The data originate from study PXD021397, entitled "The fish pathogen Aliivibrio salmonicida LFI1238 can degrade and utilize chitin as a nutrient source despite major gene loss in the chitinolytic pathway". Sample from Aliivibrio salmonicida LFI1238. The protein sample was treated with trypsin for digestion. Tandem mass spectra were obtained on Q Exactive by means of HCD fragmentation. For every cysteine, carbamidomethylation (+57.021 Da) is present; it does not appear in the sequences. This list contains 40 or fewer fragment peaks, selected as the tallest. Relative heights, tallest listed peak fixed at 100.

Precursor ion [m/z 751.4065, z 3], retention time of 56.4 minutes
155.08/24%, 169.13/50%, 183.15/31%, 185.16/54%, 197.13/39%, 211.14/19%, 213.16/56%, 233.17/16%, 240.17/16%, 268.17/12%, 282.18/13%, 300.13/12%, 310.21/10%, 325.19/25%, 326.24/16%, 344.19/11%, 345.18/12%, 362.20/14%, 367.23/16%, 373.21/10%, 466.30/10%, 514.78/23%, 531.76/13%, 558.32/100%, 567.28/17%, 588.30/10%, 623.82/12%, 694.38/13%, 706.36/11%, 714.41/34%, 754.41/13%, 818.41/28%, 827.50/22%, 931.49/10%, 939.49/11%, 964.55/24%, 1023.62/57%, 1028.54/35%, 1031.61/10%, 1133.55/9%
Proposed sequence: FIDVGTGPGLPGIPLAIM[+15.9949]NPEK
Reliability: 60%
Other contenders: none
Peak labels: 233.17 a2; 373.21 y3; 514.78 y9 2+; 754.41 y7-CH4SO; 818.41 y7; 931.49 y8; 939.49 b10-H2O; 964.55 y9-CH4SO; 1028.54 y9
Likely co-fragmented peptide: VIIAGAGGAAHLPGMAAAFTSIPVLGVPVQSK [z=4] - 213.16 b2; 326.24 b3; 362.20 y3; 558.32 y5; 714.41 y7; 827.50 y8; 1023.62 y10; 1031.61 b12